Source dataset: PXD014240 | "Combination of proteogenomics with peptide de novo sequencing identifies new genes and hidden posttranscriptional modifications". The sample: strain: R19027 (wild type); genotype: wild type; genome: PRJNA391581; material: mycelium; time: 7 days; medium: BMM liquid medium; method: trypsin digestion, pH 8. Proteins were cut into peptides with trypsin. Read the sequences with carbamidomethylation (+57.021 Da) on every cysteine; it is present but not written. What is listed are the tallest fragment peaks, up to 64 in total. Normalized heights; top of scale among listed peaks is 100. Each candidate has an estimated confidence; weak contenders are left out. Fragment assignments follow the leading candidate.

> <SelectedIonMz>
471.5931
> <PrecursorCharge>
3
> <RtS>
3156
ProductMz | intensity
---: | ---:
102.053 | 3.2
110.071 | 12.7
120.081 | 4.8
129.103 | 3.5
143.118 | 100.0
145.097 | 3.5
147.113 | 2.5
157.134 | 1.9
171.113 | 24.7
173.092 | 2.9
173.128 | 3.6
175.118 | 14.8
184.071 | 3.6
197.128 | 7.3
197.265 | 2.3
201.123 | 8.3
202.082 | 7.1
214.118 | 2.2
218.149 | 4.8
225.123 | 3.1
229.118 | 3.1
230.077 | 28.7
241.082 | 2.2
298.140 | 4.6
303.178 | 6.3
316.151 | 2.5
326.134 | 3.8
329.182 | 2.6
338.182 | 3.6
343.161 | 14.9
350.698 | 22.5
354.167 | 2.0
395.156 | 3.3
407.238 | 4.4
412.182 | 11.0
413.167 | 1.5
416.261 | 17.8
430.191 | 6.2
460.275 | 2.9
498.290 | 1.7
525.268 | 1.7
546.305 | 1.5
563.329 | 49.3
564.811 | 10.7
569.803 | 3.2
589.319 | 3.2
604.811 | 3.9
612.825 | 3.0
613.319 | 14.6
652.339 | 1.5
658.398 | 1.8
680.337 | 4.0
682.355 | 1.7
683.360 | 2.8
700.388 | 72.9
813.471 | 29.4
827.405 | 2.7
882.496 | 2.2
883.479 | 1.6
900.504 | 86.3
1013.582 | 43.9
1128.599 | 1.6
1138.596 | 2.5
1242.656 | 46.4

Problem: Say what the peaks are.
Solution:
y1: 175.118
y2: 303.178
y3: 416.261
y4: 563.329
y5: 700.388
y5^2: 350.698
y6: 813.471
y6^2: 407.238
y7: 900.504
y8: 1013.582
y9^2: 564.811
y10: 1242.656
b2: 171.113
y4-17: 546.305
y5-17: 683.360
y7-18: 882.496
y7-17: 883.479
y8-18^2: 498.290
y10-18^2: 612.825
y10-17^2: 613.319
a2: 143.118
int. LS-28: 173.128
int. LS: 201.123
int. ND-28: 202.082
int. VN: 214.118
int. DL: 229.118
int. ND: 230.077
int. DLS-18: 298.140
int. DLS: 316.151
int. SLH: 338.182
int. NDL: 343.161
int. NDLS: 430.191
imm H: 110.071
imm F: 120.081

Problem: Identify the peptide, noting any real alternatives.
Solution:
- AVNDLSLHFLQR (99%)